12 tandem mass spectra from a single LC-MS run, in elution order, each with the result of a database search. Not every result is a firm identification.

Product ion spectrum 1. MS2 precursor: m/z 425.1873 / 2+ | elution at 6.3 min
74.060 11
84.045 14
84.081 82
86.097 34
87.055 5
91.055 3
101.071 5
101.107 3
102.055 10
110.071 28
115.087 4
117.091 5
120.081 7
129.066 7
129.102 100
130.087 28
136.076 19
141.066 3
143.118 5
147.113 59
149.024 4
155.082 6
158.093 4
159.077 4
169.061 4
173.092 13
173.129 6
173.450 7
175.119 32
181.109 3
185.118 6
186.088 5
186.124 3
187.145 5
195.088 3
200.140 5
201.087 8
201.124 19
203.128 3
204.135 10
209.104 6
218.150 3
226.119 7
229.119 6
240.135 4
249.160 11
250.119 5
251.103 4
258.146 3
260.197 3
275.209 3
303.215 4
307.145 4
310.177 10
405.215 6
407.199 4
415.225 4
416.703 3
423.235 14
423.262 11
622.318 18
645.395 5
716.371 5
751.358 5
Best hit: no confident match

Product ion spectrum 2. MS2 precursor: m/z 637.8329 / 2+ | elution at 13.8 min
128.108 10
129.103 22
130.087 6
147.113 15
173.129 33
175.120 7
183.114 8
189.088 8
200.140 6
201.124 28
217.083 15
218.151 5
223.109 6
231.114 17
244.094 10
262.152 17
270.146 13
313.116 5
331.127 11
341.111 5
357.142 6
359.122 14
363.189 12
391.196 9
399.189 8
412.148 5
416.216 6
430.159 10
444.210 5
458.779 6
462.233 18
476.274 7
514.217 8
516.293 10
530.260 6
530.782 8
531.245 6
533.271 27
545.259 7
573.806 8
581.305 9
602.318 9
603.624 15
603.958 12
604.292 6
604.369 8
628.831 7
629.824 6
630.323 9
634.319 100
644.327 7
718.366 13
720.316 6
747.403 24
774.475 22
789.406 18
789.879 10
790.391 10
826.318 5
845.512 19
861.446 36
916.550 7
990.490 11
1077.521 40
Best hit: unidentified

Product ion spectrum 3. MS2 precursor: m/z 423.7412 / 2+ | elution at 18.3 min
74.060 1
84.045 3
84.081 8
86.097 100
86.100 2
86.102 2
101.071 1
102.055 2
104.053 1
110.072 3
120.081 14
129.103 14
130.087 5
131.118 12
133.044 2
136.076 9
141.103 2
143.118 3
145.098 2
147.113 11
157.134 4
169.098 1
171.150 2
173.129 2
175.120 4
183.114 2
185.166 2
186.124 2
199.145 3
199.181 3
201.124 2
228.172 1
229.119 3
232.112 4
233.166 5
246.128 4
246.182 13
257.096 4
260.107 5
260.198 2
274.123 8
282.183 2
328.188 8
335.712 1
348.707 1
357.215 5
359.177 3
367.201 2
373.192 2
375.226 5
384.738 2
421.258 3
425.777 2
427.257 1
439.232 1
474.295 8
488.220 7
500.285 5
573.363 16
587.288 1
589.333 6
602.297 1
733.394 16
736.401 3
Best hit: IC(+57.02)VVEVK
Confidence: very likely, 90%
Identified fragments:
74.060 1 ?
84.045 3 E-H2O immonium
84.081 8 K-NH3 immonium
86.097 100 L/I immonium
86.100 2 ?
86.102 2 ?
101.071 1 ?
102.055 2 E immonium
104.053 1 ?
110.072 3 ?
120.081 14 ?
129.103 14 y1-H2O
130.087 5 y1-NH3
131.118 12 ?
133.044 2 C(cam) immonium
136.076 9 ?
141.103 2 ?
143.118 3 ?
145.098 2 ?
147.113 11 y1
157.134 4 ?
169.098 1 ?
171.150 2 internal VV-CO
173.129 2 ?
175.120 4 ?
183.114 2 ?
185.166 2 ?
186.124 2 ?
199.145 3 internal VV
199.181 3 ?
201.124 2 internal VE-CO
228.172 1 y2-H2O
229.119 3 internal VE
232.112 4 internal C(+57.02)V-CO
233.166 5 ?
246.128 4 a2
246.182 13 y2
257.096 4 ?
260.107 5 internal C(+57.02)V
260.198 2 ?
274.123 8 b2
282.183 2 ?
328.188 8 internal VVE
335.712 1 ?
348.707 1 ?
357.215 5 y3-H2O
359.177 3 internal C(+57.02)VV
367.201 2 y6^2+
373.192 2 b3
375.226 5 y3
384.738 2 ?
421.258 3 ?
425.777 2 ?
427.257 1 internal VVEV
439.232 1 ?
474.295 8 y4
488.220 7 internal C(+57.02)VVE
500.285 5 ?
573.363 16 y5
587.288 1 ?
589.333 6 ?
602.297 1 ?
733.394 16 y6
736.401 3 ?

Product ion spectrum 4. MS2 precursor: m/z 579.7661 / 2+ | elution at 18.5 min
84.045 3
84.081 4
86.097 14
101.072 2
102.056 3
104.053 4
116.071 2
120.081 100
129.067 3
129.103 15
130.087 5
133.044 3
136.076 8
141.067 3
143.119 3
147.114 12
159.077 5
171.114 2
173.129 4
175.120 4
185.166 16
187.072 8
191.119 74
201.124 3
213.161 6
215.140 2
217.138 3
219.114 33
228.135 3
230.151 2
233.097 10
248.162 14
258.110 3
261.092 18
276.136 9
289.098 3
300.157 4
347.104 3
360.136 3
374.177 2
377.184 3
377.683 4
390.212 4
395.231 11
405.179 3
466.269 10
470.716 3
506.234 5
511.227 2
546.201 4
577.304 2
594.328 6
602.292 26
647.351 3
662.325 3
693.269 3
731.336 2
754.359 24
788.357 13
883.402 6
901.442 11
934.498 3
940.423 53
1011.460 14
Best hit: none found

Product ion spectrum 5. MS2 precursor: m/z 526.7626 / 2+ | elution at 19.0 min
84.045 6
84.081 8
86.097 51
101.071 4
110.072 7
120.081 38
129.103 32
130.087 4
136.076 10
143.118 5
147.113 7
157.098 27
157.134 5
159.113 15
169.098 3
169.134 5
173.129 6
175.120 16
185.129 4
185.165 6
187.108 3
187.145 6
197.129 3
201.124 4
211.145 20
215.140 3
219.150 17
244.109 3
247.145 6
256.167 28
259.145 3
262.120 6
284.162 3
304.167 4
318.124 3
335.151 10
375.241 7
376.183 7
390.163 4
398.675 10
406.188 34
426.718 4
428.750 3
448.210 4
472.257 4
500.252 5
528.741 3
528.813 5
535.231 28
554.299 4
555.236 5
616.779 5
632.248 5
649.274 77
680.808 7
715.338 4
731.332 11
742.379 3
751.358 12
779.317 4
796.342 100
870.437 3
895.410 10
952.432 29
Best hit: STIPVGYC(+57.02)R
Confidence: likely, 65%
Identified fragments:
84.045 6 ?
84.081 8 ?
86.097 51 L/I immonium
101.071 4 ?
110.072 7 ?
120.081 38 ?
129.103 32 ?
130.087 4 ?
136.076 10 Y immonium
143.118 5 ?
147.113 7 ?
157.098 27 ?
157.134 5 ?
159.113 15 ?
169.098 3 ?
169.134 5 ?
173.129 6 ?
175.120 16 y1
185.129 4 ?
185.165 6 ?
187.108 3 ?
187.145 6 ?
197.129 3 ?
201.124 4 ?
211.145 20 ?
215.140 3 ?
219.150 17 ?
244.109 3 ?
247.145 6 ?
256.167 28 ?
259.145 3 ?
262.120 6 ?
284.162 3 b3-H2O
304.167 4 ?
318.124 3 y2-NH3
335.151 10 y2
375.241 7 ?
376.183 7 y6^2+
390.163 4 ?
398.675 10 ?
406.188 34 ?
426.718 4 ?
428.750 3 ?
448.210 4 ?
472.257 4 ?
500.252 5 ?
528.741 3 ?
528.813 5 ?
535.231 28 ?
554.299 4 ?
555.236 5 y4
616.779 5 ?
632.248 5 ?
649.274 77 ?
680.808 7 ?
715.338 4 ?
731.332 11 ?
742.379 3 ?
751.358 12 y6
779.317 4 ?
796.342 100 ?
870.437 3 ?
895.410 10 ?
952.432 29 ?

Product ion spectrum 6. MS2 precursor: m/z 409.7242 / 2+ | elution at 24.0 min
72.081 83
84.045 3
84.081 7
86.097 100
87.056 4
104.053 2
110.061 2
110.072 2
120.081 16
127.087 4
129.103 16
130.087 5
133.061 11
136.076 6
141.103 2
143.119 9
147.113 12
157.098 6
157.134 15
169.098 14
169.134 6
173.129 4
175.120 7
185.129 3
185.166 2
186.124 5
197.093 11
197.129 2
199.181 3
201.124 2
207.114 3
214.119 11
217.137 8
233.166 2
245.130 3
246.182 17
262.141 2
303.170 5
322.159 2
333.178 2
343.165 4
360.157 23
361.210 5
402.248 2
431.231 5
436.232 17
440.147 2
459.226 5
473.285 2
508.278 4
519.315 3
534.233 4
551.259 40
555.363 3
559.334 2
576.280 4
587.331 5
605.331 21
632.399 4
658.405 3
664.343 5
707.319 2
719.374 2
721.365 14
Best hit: VNPFDVK
Confidence: very likely, 95%
Identified fragments:
72.081 83 V immonium
84.045 3 ?
84.081 7 K-NH3 immonium
86.097 100 ?
87.056 4 N immonium
104.053 2 ?
110.061 2 ?
110.072 2 ?
120.081 16 F immonium
127.087 4 ?
129.103 16 y1-H2O
130.087 5 y1-NH3
133.061 11 ?
136.076 6 ?
141.103 2 ?
143.119 9 ?
147.113 12 y1
157.098 6 ?
157.134 15 ?
169.098 14 ?
169.134 6 ?
173.129 4 ?
175.120 7 ?
185.129 3 ?
185.166 2 ?
186.124 5 a2
197.093 11 b2-NH3
197.129 2 ?
199.181 3 ?
201.124 2 ?
207.114 3 ?
214.119 11 b2
217.137 8 ?
233.166 2 ?
245.130 3 ?
246.182 17 y2
262.141 2 ?
303.170 5 y5^2+
322.159 2 ?
333.178 2 ?
343.165 4 ?
360.157 23 internal PFD
361.210 5 y3
402.248 2 ?
431.231 5 ?
436.232 17 ?
440.147 2 ?
459.226 5 internal PFDV
473.285 2 ?
508.278 4 y4
519.315 3 ?
534.233 4 ?
551.259 40 ?
555.363 3 ?
559.334 2 ?
576.280 4 ?
587.331 5 ?
605.331 21 y5
632.399 4 ?
658.405 3 ?
664.343 5 ?
707.319 2 ?
719.374 2 y6
721.365 14 ?

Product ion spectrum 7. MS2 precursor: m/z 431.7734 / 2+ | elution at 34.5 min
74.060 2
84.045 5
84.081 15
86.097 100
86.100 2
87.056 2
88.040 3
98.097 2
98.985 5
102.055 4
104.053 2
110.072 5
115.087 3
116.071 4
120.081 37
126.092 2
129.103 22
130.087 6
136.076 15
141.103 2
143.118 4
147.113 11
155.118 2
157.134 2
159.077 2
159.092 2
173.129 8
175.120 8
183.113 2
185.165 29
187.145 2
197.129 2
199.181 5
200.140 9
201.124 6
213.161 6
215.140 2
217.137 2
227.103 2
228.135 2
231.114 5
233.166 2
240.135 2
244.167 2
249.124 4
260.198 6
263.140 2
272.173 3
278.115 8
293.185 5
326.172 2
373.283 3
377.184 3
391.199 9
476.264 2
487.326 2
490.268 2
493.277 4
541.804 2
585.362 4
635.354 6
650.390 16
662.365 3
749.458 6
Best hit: LVYNLIK
Confidence: very likely, 90%
Identified fragments:
74.060 2 ?
84.045 5 ?
84.081 15 K-NH3 immonium
86.097 100 L/I immonium
86.100 2 ?
87.056 2 N immonium
88.040 3 ?
98.097 2 ?
98.985 5 ?
102.055 4 ?
104.053 2 ?
110.072 5 ?
115.087 3 ?
116.071 4 ?
120.081 37 ?
126.092 2 ?
129.103 22 y1-H2O
130.087 6 y1-NH3
136.076 15 Y immonium
141.103 2 ?
143.118 4 ?
147.113 11 y1
155.118 2 ?
157.134 2 ?
159.077 2 ?
159.092 2 ?
173.129 8 ?
175.120 8 ?
183.113 2 ?
185.165 29 a2
187.145 2 ?
197.129 2 ?
199.181 5 ?
200.140 9 internal NL-CO
201.124 6 ?
213.161 6 b2
215.140 2 ?
217.137 2 ?
227.103 2 ?
228.135 2 internal NL
231.114 5 ?
233.166 2 ?
240.135 2 ?
244.167 2 y4^2+
249.124 4 ?
260.198 6 y2
263.140 2 internal VY
272.173 3 ?
278.115 8 internal YN
293.185 5 ?
326.172 2 ?
373.283 3 y3
377.184 3 internal VYN
391.199 9 internal YNL
476.264 2 ?
487.326 2 y4
490.268 2 b4
493.277 4 ?
541.804 2 ?
585.362 4 ?
635.354 6 ?
650.390 16 y5
662.365 3 ?
749.458 6 y6

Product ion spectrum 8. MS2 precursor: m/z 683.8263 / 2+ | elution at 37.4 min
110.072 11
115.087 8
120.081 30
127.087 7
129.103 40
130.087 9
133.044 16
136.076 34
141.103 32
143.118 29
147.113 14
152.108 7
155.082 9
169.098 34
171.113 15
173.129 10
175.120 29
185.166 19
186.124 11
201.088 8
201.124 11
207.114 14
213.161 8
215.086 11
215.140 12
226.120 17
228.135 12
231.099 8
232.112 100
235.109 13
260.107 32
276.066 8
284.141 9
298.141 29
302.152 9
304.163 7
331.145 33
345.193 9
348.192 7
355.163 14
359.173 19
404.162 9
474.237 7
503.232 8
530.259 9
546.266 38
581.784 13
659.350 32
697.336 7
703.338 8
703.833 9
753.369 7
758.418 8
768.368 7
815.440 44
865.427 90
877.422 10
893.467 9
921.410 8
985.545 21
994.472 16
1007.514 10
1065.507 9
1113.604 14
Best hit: TRDEVMTIDMR
Confidence: long shot, 35%
Identified fragments:
110.072 11 ?
115.087 8 ?
120.081 30 ?
127.087 7 ?
129.103 40 ?
130.087 9 ?
133.044 16 ?
136.076 34 ?
141.103 32 ?
143.118 29 ?
147.113 14 ?
152.108 7 ?
155.082 9 ?
169.098 34 ?
171.113 15 ?
173.129 10 ?
175.120 29 y1
185.166 19 ?
186.124 11 ?
201.088 8 ?
201.124 11 ?
207.114 14 ?
213.161 8 ?
215.086 11 ?
215.140 12 ?
226.120 17 ?
228.135 12 ?
231.099 8 ?
232.112 100 ?
235.109 13 ?
260.107 32 ?
276.066 8 ?
284.141 9 ?
298.141 29 ?
302.152 9 ?
304.163 7 ?
331.145 33 ?
345.193 9 a3
348.192 7 ?
355.163 14 ?
359.173 19 ?
404.162 9 y3-NH3
474.237 7 ?
503.232 8 ?
530.259 9 ?
546.266 38 ?
581.784 13 ?
659.350 32 ?
697.336 7 ?
703.338 8 ?
703.833 9 ?
753.369 7 ?
758.418 8 ?
768.368 7 ?
815.440 44 ?
865.427 90 y7
877.422 10 ?
893.467 9 ?
921.410 8 ?
985.545 21 ?
994.472 16 y8
1007.514 10 ?
1065.507 9 ?
1113.604 14 ?

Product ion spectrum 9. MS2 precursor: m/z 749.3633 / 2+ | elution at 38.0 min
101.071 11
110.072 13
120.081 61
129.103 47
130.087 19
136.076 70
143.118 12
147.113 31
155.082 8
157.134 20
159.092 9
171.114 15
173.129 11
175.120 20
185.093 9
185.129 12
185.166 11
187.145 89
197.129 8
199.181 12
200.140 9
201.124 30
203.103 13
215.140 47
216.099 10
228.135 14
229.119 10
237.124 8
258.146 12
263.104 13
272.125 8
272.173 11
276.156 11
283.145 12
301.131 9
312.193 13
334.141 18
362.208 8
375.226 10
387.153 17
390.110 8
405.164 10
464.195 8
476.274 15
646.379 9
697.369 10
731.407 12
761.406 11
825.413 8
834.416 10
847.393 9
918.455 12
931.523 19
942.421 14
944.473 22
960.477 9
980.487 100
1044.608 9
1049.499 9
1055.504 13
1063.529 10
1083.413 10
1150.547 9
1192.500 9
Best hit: TTDSLPGEYPYVR
Confidence: likely, 75%
Identified fragments:
101.071 11 ?
110.072 13 ?
120.081 61 ?
129.103 47 ?
130.087 19 ?
136.076 70 Y immonium
143.118 12 ?
147.113 31 ?
155.082 8 ?
157.134 20 ?
159.092 9 ?
171.114 15 ?
173.129 11 ?
175.120 20 y1
185.093 9 b2-H2O
185.129 12 ?
185.166 11 ?
187.145 89 ?
197.129 8 ?
199.181 12 ?
200.140 9 ?
201.124 30 ?
203.103 13 b2
215.140 47 ?
216.099 10 ?
228.135 14 ?
229.119 10 ?
237.124 8 ?
258.146 12 ?
263.104 13 ?
272.125 8 ?
272.173 11 ?
276.156 11 ?
283.145 12 ?
301.131 9 ?
312.193 13 ?
334.141 18 ?
362.208 8 ?
375.226 10 ?
387.153 17 b4-H2O
390.110 8 ?
405.164 10 b4
464.195 8 ?
476.274 15 ?
646.379 9 ?
697.369 10 y5
731.407 12 ?
761.406 11 ?
825.413 8 ?
834.416 10 ?
847.393 9 ?
918.455 12 ?
931.523 19 ?
942.421 14 ?
944.473 22 ?
960.477 9 ?
980.487 100 y8
1044.608 9 ?
1049.499 9 ?
1055.504 13 ?
1063.529 10 ?
1083.413 10 ?
1150.547 9 ?
1192.500 9 ?

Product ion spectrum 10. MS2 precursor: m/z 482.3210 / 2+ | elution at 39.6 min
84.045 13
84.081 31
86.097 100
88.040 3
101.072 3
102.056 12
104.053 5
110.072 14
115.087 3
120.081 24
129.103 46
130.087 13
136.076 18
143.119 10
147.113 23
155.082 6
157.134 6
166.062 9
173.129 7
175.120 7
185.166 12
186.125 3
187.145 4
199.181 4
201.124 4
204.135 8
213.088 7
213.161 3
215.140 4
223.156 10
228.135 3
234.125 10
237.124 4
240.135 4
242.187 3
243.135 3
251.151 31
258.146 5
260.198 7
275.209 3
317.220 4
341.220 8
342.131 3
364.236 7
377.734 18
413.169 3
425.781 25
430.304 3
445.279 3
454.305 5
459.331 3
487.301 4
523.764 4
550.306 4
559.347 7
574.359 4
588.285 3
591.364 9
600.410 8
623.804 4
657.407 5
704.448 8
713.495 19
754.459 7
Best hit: LHILNIIK
Confidence: very likely, 85%
Identified fragments:
84.045 13 ?
84.081 31 K-NH3 immonium
86.097 100 L/I immonium
88.040 3 ?
101.072 3 ?
102.056 12 ?
104.053 5 ?
110.072 14 H immonium
115.087 3 ?
120.081 24 ?
129.103 46 y1-H2O
130.087 13 y1-NH3
136.076 18 ?
143.119 10 ?
147.113 23 y1
155.082 6 ?
157.134 6 ?
166.062 9 ?
173.129 7 ?
175.120 7 ?
185.166 12 ?
186.125 3 ?
187.145 4 ?
199.181 4 ?
201.124 4 ?
204.135 8 ?
213.088 7 ?
213.161 3 ?
215.140 4 ?
223.156 10 a2
228.135 3 internal LN
234.125 10 ?
237.124 4 ?
240.135 4 ?
242.187 3 y2-H2O
243.135 3 ?
251.151 31 b2
258.146 5 ?
260.198 7 y2
275.209 3 ?
317.220 4 ?
341.220 8 internal ILN
342.131 3 ?
364.236 7 b3
377.734 18 ?
413.169 3 ?
425.781 25 y7^2+
430.304 3 ?
445.279 3 ?
454.305 5 internal ILNI
459.331 3 ?
487.301 4 ?
523.764 4 ?
550.306 4 ?
559.347 7 ?
574.359 4 ?
588.285 3 ?
591.364 9 b5
600.410 8 y5
623.804 4 ?
657.407 5 ?
704.448 8 b6
713.495 19 y6
754.459 7 ?

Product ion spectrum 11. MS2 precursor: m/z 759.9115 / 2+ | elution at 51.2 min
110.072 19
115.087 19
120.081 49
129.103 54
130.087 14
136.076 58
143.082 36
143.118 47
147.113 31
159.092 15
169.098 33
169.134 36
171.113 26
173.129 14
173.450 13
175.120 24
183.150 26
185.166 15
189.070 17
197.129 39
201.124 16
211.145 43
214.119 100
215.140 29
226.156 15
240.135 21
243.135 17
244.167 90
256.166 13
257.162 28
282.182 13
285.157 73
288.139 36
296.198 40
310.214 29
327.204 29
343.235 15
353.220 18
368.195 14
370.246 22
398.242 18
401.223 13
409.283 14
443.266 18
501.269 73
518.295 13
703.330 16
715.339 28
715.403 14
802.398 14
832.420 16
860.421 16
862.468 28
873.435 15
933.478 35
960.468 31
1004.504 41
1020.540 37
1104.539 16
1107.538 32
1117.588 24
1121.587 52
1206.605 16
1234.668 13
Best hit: MGVILATADTVEAAR isolated at M+1
Confidence: likely, 75%
Identified fragments:
110.072 19 ?
115.087 19 ?
120.081 49 ?
129.103 54 ?
130.087 14 ?
136.076 58 ?
143.082 36 ?
143.118 47 ?
147.113 31 ?
159.092 15 ?
169.098 33 ?
169.134 36 ?
171.113 26 ?
173.129 14 ?
173.450 13 ?
175.120 24 y1
183.150 26 ?
185.166 15 ?
189.070 17 b2
197.129 39 ?
201.124 16 ?
211.145 43 ?
214.119 100 ?
215.140 29 ?
226.156 15 ?
240.135 21 ?
243.135 17 ?
244.167 90 ?
256.166 13 ?
257.162 28 ?
282.182 13 ?
285.157 73 ?
288.139 36 b3
296.198 40 ?
310.214 29 ?
327.204 29 ?
343.235 15 ?
353.220 18 ?
368.195 14 ?
370.246 22 ?
398.242 18 ?
401.223 13 b4
409.283 14 ?
443.266 18 ?
501.269 73 ?
518.295 13 ?
703.330 16 ?
715.339 28 ?
715.403 14 ?
802.398 14 ?
832.420 16 y8
860.421 16 ?
862.468 28 ?
873.435 15 ?
933.478 35 ?
960.468 31 ?
1004.504 41 y10
1020.540 37 ?
1104.539 16 ?
1107.538 32 ?
1117.588 24 y11
1121.587 52 ?
1206.605 16 ?
1234.668 13 ?

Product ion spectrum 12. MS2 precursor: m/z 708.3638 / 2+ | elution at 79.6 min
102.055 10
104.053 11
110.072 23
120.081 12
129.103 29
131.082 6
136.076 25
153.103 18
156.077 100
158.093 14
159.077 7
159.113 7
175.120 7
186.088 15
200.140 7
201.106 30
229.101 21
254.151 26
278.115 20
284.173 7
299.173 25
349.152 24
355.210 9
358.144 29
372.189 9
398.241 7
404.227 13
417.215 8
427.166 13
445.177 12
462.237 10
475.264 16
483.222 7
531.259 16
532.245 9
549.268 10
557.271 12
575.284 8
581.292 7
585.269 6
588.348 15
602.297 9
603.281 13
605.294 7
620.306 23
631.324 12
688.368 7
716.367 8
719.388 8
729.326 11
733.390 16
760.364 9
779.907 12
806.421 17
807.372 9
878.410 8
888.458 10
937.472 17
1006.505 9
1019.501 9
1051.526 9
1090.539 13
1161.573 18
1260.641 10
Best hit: unassigned
Some peaks fit a peptide that may have been co-isolated: ASLYNALPMESVNALVAAMKEFEAKH [z=4] - 156.077 y1, 159.077 b2, 284.173 y2, 355.210 y3, 549.268 b5, 620.306 b6, 631.324 y5, 733.390 b7, 760.364 y6, 888.458 y7, 1019.501 y8, 1090.539 y9, 1161.573 y10, 1260.641 y11

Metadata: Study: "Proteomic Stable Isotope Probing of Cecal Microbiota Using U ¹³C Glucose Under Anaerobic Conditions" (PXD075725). Recorded for this sample: organism: mouse cecal microbiota; treatment: 100% U-13C glucose labelling; medium: deoxygenated M9 medium with 0.3 g/L sodium thioglycolate; setting: anaerobic incubation. Peptides were produced with trypsin as the protease. Instrument used: Orbitrap Fusion Lumos. Fragmentation used: HCD.